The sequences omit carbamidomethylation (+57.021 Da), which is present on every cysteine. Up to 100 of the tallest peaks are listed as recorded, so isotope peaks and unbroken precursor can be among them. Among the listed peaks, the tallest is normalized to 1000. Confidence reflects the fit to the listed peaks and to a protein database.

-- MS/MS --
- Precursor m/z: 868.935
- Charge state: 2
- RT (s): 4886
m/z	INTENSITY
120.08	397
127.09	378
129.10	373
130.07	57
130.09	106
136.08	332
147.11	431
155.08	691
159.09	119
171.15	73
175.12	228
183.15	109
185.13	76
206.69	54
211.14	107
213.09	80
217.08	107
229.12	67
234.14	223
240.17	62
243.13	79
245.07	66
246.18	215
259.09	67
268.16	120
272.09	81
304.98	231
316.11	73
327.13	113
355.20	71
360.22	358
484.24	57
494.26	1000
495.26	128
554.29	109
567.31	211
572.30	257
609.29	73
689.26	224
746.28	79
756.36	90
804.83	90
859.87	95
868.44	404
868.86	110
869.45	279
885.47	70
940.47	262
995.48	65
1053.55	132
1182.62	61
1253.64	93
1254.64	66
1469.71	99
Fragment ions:
mz,ion
147.11,y1 +K
234.14,y2 +S
494.26,y4 +PY
609.29,y5 +D
756.36,y6 +F
940.47,y8 +AL
1053.55,y9 +L
1253.64,y11 +AE
1469.71,y13 +SE
155.08,b2 +GP
268.16,b3 +L
355.20,b4 +S
484.24,b5 +E
129.10,y1-H2O
130.09,y1-NH3
127.09,a2
240.17,a3
183.15,PL-CO internal
185.13,LA internal
211.14,PL internal
213.09,DP internal
217.08,SE internal
243.13,EL internal
120.08,imm. F
136.08,imm. Y
495.26,y4 iso1
1254.64,y11 iso1
Rank 1: GPLSEAELALFDPYSK
Certainty: 99%
Other candidates: -
Elemental formula: C80H121N17O26; Bonds covered: 11 of 15; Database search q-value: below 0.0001; Residues whose order the peaks leave open: G1-P2, A6-E7, A9-L10, P13-Y14

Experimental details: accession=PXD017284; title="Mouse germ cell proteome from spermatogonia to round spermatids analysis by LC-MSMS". The sample was prepared from Mus musculus. Sample conditions: material: male germ cells; fraction: fraction 1. Cleaved with trypsin. The spectra come from Q Exactive HF, and fragmentation was by HCD.